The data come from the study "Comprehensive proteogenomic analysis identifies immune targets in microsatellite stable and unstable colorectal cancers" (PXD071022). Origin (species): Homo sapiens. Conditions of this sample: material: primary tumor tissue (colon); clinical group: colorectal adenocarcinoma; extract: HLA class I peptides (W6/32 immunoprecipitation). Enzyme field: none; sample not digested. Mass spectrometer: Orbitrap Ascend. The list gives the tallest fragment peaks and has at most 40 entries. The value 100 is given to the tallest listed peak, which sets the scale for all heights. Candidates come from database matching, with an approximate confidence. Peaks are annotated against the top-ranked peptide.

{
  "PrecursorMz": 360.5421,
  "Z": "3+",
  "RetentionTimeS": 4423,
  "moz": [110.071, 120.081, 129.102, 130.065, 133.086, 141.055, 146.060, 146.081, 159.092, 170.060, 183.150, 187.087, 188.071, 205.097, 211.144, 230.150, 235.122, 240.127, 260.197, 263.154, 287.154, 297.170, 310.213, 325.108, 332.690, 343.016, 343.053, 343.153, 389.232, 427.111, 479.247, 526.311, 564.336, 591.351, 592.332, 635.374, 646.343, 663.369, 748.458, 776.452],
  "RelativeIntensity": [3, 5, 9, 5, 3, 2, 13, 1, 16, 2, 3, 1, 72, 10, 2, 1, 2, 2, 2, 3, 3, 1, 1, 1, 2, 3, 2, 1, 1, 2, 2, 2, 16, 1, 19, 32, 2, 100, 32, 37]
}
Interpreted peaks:
205.10: y(1) +W
479.25: b(4)
240.13: b(4)++
592.33: b(5) +L
663.37: b(6) +A
776.45: b(7) +I
187.09: y(1)-H2O
646.34: b(6)-NH3
564.34: a(5)
635.37: a(6)
748.46: a(7)
110.07: H immonium
159.09: W immonium
Top hit: HARNLAIVW
Certainty: leaning
Alternative assignments: HARNLALVW [doubtful]
The I/L forms fit the peaks equally well.
Precursor neutral mass: 1078.604 Da